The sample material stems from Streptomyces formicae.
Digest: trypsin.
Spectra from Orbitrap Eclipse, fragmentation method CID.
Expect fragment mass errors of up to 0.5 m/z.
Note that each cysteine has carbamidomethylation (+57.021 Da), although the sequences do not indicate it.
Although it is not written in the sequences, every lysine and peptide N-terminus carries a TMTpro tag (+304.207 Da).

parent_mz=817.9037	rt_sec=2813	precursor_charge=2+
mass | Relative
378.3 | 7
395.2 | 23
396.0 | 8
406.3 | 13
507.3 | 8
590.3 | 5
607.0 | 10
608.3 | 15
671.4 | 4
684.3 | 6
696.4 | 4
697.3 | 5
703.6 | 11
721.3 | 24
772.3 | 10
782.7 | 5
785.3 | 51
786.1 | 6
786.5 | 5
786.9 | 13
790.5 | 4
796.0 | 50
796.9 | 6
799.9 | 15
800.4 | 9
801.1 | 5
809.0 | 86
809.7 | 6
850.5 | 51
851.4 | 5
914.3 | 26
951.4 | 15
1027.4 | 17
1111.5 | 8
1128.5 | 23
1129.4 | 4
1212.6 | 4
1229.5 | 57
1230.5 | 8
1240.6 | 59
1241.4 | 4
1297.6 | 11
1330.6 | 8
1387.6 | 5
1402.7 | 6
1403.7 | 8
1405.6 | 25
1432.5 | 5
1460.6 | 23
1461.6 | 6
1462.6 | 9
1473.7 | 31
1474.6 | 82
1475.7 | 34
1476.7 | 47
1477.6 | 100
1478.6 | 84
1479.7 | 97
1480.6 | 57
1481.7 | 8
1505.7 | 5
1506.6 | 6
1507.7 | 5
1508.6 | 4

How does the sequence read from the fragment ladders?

For precursor m/z 817.9037 and charge 2+: neutral mass 1633.793 Da.

y series, reading in from the C-terminus, initial value water plus a proton (19.018):
y 395.2: +376.2 = an unread stretch
y 684.3: +289.1 = a gap that could be C(+57.02) + E
y 785.3: +101.0 = T
y 914.3: +129.0 = E
y 1027.4: +113.1 = L/I
y 1128.5: +101.1 = T
y 1229.5: +101.0 = T
Between the last y ion and the whole peptide (MH+): 405.3 = T with the terminal +304.21

Series: b; read from: N-terminus; start: a proton (1.007):
b1 406.3: +405.3 = T with the terminal +304.21
b2 507.3: +101.0 = T
b3 608.3: +101.0 = T
b4 721.3: +113.0 = L/I
b5 850.5: +129.2 = E
b6 951.4: +100.9 = T
b7 1111.5: +160.1 = C(+57.02)
b8 1240.6: +129.1 = E
b9 1297.6: +57.0 = G
b10 1460.6: +163.0 = Y
From the final b ion to the full peptide (MH+, water subtracted): 156.2 = R

It matches TTTIETCEGYR, which is 1633.794 Da by calculation. The masses do not tell L from I, so that choice is not read from the ladders.

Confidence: 0.99
Identified fragments:
prec-H2O^2+	809.0
b8	1240.6
y10	1229.5
b5	850.5
y6	785.3
y7	914.3
b4	721.3
y3	395.2
y9	1128.5
b10	1460.6
y8	1027.4
b3	608.3
b6	951.4
b1	406.3
b9	1297.6
y10 iso1	1230.5
b7	1111.5
b2	507.3
y5	684.3
b10 iso1	1461.6
y6 iso1	786.1
b3-H2O	590.3
b5 iso1	851.4
b8 iso1	1241.4
y9 iso1	1129.4